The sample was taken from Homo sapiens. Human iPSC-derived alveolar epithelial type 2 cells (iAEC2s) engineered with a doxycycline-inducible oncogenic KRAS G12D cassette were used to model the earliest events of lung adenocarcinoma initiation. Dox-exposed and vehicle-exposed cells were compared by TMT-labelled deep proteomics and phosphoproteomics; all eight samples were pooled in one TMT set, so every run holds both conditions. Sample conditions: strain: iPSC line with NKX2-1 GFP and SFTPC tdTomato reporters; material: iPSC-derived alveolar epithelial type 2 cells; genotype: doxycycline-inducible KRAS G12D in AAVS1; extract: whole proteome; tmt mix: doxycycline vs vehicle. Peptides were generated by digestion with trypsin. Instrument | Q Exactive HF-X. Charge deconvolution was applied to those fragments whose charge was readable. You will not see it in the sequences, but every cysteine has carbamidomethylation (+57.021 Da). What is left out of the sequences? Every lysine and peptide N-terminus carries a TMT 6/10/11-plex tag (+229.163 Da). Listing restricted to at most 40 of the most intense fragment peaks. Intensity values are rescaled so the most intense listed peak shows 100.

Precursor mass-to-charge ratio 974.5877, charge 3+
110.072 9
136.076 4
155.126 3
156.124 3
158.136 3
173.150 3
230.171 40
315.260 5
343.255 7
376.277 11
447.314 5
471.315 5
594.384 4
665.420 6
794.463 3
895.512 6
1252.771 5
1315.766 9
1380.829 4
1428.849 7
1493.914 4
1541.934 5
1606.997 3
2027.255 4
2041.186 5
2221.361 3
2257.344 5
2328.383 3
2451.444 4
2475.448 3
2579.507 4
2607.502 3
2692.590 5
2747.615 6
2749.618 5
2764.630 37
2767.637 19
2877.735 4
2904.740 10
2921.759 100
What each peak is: y1 at 376.277, y2 at 447.314, y3 at 594.384, y4 at 665.420, y5 at 794.463, y6 at 895.512, y7 at 1252.771, y8 at 1380.829, y9 at 1493.914, y10 at 1606.997, y13 at 2221.361, y15 at 2451.444, y16 at 2579.507, b1 at 343.255, b2 at 471.315, b7 at 1315.766, b8 at 1428.849, b9 at 1541.934, b11 at 2027.255, b13 at 2257.344, b14 at 2328.383, b15 at 2475.448, a1 at 315.260, parent at 2921.759, whole tag at 230.171
Peptide: LQTEKQELLQKTEAFAK, 99%
Cleavages seen: 13 of 16; Protein: General vesicular transport factor p115 (USO1, O60763); Protein positions: 811-827; Protein's organism: Homo sapiens; Stretches of unproven order: T3-E4, K5-E7